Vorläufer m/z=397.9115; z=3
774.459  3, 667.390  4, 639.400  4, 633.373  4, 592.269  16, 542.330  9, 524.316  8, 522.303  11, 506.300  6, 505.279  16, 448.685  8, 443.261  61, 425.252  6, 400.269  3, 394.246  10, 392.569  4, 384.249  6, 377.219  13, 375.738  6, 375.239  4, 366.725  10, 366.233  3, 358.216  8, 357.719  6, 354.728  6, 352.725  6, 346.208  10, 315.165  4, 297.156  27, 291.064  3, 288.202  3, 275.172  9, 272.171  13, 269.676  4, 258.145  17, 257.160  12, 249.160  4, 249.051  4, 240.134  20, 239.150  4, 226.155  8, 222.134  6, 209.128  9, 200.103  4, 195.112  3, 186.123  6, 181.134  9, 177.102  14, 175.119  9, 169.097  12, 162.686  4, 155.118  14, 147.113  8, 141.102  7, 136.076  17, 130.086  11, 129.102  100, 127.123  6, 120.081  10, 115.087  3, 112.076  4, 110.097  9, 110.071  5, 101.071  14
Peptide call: [Delta:H(2)C(2)]-KAPAQKVPAQK
Estimated probability: 0.90
Mods: an acetaldehyde adduct on the N-terminus | Monoisotopic mass: 1190.7135 Da | Error: -0.7 ppm | Matched intensity: 64% | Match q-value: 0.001 | Protein match: Large ribosomal subunit protein eL14 (RPL14, P50914) | Stretches of unproven order: P3-A4
Ions assigned:
immonium Q: 101.071
a1: 127.123
y1-H2O: 129.102
y1-NH3: 130.086
y1: 147.113
b1: 155.118
b2-NH3: 209.128
y4 2+: 222.134
b2: 226.155
int. APA: 240.134
y2-H2O: 257.160
y2-NH3: 258.145
y2: 275.172
int. PAQ: 297.156
y3: 346.208
b7-H2O 2+: 366.233
b7-NH3 2+: 366.725
b7 2+: 375.239
b4-NH3: 377.219
b4: 394.246
y4-H2O: 425.252
y4: 443.261
b5-NH3: 505.279
b5: 522.303
int. PAQKV: 524.316
y5: 542.330
b6-NH3: 633.373

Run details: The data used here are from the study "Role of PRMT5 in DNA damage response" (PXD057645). Species: Homo sapiens. The study examines PRMT5, a symmetric arginine dimethyltransferase, and its interacting nuclear and mitochondrial proteins in human cells, and evaluates arginine methylation of these partners. Sample details: treatment: untreated. The enzyme used for digestion was trypsin. The spectra come from Orbitrap Exploris 240, and fragmentation was by HCD.